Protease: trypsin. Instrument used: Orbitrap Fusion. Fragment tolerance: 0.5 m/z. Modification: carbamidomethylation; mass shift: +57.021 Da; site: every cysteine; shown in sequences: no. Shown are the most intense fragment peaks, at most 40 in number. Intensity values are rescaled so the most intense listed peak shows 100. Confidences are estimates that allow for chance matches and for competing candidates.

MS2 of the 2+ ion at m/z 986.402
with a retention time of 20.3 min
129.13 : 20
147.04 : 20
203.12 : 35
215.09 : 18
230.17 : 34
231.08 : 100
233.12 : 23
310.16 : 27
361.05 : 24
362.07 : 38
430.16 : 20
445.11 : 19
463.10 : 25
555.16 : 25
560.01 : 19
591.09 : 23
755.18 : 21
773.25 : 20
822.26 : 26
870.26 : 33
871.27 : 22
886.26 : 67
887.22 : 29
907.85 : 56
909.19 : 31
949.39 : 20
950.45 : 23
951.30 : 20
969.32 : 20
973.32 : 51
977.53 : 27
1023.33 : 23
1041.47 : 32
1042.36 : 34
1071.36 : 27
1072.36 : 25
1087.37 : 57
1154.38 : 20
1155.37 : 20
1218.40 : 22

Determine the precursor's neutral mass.
Computed: 1970.789 Da. Method: (m/z − 1.00728) × 2.

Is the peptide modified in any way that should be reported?
Yes, this peptide carries oxidation on M12.

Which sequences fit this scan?
TEMTQYMNSPSM(ox)NMYK (90%); TEMTQYMNSPSMNM(ox)YK (5%)

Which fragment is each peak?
{"147.04": "y_1 +K", "310.16": "y_2 +Y", "555.16": "y_4 +NM", "886.26": "y_7 +PSM(ox)", "973.32": "y_8 +S", "1087.37": "y_9 +N", "1218.40": "y_10 +M", "755.18": "y_12++ +QY", "231.08": "b_2 +TE", "362.07": "b_3 +M", "463.10": "b_4 +T", "591.09": "b_5 +Q", "445.11": "b_4-H2O", "203.12": "a_2", "977.53": "prec-H2O++", "887.22": "y_7 isotope"}

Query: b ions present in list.
b2, b3, b4 and b5.

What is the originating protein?
Regulatory protein zeste (apt-RB, D3DMD0, Drosophila melanogaster), residues 76 to 91 (not unique: other genes encoding it, 1).

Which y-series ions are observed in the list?
y1, y2, y4, y7, y8, y9, y10 and y12.